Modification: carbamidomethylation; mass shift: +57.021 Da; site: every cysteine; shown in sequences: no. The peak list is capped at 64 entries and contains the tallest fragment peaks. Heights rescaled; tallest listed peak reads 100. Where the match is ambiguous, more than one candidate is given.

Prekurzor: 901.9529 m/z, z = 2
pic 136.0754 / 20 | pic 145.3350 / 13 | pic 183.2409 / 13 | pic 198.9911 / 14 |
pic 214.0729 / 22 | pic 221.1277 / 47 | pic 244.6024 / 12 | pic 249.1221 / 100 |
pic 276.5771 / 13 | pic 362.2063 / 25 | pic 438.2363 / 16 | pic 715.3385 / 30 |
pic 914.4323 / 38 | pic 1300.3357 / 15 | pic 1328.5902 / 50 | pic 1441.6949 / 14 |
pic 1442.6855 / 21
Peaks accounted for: 438.2363 (y4) | 715.3385 (y6) | 914.4323 (y8) | 1441.6949 (y13) | 249.1221 (b2) | 362.2063 (b3) | 221.1277 (a2) | 136.0754 (imm Y)
Possible identities:
1. TFILGEEVAQYNGAYK - 0.90
Mods: none
Monoisotopic mass: 1801.8887 Da
Bonds covered: 5 of 15
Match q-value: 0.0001
Measured neutral mass: 1801.891 Da
Residues whose order the peaks leave open: T1-F2, L4-V8, A9-Q10, Y11-N12, G13-K16

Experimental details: Material from Aspergillus brasiliensis CBS 101740 was analysed. Experimental condition: strain: CBS 101740; material: conidia; treatment: pulsed light; dose: 1.24 J/cm2. Digestion enzyme: trypsin. The instrument in this experiment was Q Exactive HF.